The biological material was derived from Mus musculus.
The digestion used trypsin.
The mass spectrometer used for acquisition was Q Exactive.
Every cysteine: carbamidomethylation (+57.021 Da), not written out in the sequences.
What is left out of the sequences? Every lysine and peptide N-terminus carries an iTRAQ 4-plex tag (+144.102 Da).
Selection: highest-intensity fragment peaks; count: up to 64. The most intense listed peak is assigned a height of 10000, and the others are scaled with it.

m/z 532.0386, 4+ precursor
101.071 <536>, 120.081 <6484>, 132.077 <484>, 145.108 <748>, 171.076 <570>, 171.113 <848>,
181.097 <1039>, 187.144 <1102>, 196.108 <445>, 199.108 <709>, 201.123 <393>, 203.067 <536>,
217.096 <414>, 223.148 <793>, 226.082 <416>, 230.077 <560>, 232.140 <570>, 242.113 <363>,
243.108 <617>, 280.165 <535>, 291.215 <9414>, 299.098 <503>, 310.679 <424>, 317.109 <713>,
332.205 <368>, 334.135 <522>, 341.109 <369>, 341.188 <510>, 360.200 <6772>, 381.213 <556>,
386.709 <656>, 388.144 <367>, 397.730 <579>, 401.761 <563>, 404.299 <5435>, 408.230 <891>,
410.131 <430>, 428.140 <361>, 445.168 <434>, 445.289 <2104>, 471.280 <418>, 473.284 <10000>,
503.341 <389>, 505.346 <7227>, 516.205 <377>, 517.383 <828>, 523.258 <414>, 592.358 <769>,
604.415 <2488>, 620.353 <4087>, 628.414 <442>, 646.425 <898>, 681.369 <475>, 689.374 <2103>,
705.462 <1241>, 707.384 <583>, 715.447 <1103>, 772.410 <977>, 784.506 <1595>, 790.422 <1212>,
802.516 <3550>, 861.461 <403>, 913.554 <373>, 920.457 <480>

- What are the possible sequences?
  SQIFSTASDNQPTVTIK
Posterior probability: 0.99

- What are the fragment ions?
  {"473.284": "b3", "291.215": "y1", "505.346": "y3", "360.200": "b2", "120.081": "imm F", "404.299": "y2", "620.353": "b4", "802.516": "y6", "604.415": "y4", "445.289": "a3", "689.374": "b5-H2O", "784.506": "y6-H2O", "705.462": "y5", "790.422": "b6-H2O", "181.097": "int(PT-H2O)", "171.113": "int(PT-CO)", "592.358": "a4", "145.108": "cleaved tag", "317.109": "int(SDN)", "199.108": "int(PT)", "243.108": "int(NQ)", "707.384": "b5", "232.140": "b1", "401.761": "y6++", "230.077": "int(DN)", "203.067": "int(SD)", "101.071": "imm Q", "299.098": "int(SDN-H2O)", "445.168": "int(SDNQ)", "861.461": "b7-H2O", "201.123": "int(TV)", "913.554": "y7-NH3", "332.205": "a2", "388.144": "int(ASDN)"}

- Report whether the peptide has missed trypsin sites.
  The peptide contains none.

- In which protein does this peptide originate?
  Endoplasmic reticulum chaperone BiP (Hspa5, P20029), residues 449 to 465.